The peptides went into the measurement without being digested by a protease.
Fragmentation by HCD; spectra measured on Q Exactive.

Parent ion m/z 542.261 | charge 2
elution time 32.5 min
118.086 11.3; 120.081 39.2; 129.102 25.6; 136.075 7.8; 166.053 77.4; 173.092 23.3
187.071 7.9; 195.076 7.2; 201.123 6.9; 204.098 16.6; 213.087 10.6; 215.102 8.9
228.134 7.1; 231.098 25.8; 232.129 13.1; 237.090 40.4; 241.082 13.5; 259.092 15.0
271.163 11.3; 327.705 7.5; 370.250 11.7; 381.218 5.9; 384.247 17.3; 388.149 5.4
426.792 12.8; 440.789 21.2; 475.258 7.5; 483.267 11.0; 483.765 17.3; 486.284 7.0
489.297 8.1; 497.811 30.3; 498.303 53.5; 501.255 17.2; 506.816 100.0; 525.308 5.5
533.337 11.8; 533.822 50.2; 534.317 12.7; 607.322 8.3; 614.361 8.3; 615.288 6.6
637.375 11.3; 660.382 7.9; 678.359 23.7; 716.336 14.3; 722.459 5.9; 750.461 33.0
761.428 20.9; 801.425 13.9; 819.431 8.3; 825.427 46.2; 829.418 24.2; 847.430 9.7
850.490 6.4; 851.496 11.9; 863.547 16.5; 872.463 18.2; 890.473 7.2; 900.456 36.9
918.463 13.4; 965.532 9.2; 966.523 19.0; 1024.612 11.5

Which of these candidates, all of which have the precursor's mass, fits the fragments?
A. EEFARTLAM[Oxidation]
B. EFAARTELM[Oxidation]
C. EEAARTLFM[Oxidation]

A fits best.

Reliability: 0.99
Annotated peaks: 120.08 F immonium, 166.05 y1, 173.09 y2-CH4SO, 231.10 a2, 237.09 y2, 241.08 b2-H2O, 259.09 b2, 388.15 b3-H2O, 607.32 y5, 614.36 y6-CH4SO, 615.29 b5-H2O, 678.36 y6, 716.34 b6-H2O, 761.43 y7-CH4SO, 819.43 a7, 825.43 y7, 829.42 b7-H2O, 847.43 b7, 890.47 a8, 900.46 b8-H2O, 918.46 b8